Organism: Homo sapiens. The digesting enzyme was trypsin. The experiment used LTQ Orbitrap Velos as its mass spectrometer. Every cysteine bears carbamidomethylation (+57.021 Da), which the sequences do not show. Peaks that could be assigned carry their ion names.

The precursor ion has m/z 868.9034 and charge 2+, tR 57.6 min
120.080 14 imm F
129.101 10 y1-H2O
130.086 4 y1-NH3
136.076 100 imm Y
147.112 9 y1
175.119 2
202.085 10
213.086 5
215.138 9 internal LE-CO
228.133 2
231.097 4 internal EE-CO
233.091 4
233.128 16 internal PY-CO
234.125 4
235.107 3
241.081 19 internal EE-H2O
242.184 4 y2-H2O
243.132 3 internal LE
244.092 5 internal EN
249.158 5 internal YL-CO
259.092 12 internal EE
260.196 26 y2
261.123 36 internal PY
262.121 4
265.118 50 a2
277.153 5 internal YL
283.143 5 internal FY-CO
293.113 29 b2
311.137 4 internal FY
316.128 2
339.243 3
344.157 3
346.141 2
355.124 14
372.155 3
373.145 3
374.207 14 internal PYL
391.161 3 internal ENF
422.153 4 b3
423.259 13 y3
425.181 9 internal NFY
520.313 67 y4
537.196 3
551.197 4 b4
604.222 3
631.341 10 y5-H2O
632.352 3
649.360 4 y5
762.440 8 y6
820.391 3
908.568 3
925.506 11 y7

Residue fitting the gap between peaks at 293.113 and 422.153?
Between the peaks lies a gap of 129.040, matching glutamate (E), for which the residue mass is 129.043.

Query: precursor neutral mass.
1735.792 Da = 2 × (m/z − 1.00728).

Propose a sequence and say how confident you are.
{"YEEENFYLEPYLK": "confident, 99%"}